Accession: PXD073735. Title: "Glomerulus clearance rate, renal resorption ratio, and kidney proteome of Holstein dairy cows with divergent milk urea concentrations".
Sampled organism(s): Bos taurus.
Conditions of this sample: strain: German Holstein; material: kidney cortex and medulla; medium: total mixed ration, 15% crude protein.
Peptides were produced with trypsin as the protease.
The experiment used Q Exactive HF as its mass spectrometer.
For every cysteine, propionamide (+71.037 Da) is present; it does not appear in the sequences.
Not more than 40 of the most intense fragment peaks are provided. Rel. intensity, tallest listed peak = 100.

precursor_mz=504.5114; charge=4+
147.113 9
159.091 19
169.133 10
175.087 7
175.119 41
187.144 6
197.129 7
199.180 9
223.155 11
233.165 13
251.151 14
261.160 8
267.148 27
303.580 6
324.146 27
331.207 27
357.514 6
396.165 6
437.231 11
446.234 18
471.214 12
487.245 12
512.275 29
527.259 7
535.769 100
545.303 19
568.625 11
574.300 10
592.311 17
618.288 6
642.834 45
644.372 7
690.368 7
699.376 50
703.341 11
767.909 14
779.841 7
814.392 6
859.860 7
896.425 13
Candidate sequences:
* FFWHLTLPNRPGTSADR (firm)
Modified residues: none
Theoretical neutral mass: 2014.0173 Da
Bonds covered: 9 of 16
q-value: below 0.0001
Source protein: Caspase-6 (CASP6, Q3T0P5)
Species: Bos taurus
Peak assignments:
147.113 9 ?
159.091 19 imm W
169.133 10 ?
175.087 7 ?
175.119 41 y1
187.144 6 ?
197.129 7 ?
199.180 9 ?
223.155 11 internal HL-CO
233.165 13 ?
251.151 14 internal HL
261.160 8 ?
267.148 27 a2
303.580 6 ?
324.146 27 internal WH
331.207 27 ?
357.514 6 y10^3
396.165 6 ?
437.231 11 internal WHL
446.234 18 ?
471.214 12 internal FWH
487.245 12 y9^2
512.275 29 y14^3
527.259 7 y10-NH3^2
535.769 100 y10^2
545.303 19 ?
568.625 11 ?
574.300 10 y15^3
592.311 17 y11^2
618.288 6 b4
642.834 45 y12^2
644.372 7 ?
690.368 7 y13-H2O^2
699.376 50 y13^2
703.341 11 y7
767.909 14 y14^2
779.841 7 ?
814.392 6 b6-H2O
859.860 7 ?
896.425 13 ?